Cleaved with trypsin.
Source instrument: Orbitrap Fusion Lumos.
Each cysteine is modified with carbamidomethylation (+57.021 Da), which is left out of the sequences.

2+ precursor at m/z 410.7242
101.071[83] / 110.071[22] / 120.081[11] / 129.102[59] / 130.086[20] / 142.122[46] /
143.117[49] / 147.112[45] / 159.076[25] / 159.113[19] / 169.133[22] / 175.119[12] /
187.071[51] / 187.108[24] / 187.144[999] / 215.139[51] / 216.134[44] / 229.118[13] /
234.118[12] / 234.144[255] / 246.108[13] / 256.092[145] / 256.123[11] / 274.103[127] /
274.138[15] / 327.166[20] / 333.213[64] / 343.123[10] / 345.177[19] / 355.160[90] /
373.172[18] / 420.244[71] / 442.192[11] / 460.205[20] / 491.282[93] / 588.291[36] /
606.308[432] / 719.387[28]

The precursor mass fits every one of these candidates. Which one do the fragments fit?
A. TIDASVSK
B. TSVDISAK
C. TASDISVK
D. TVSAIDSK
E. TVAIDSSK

Answer: A (TIDASVSK). The b and y ions that match come to 8 for A, 2 for B, 3 for C, 3 for D and 3 for E.

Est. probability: 99%
Peak identities: y1-H2O = 129.102, y1-NH3 = 130.086, y1 = 147.112, internal AS = 159.076, internal SV-CO = 159.113, internal DA = 187.071, internal SV = 187.108, a2 = 187.144, b2 = 215.139, y2-H2O = 216.134, internal ID = 229.118, y2 = 234.144, internal DAS-H2O = 256.092, internal DAS = 274.103, internal SVS = 274.138, y3 = 333.213, internal ASVS = 345.177, internal DASV = 373.172, y4 = 420.244, y5 = 491.282, y6 = 606.308, y7 = 719.387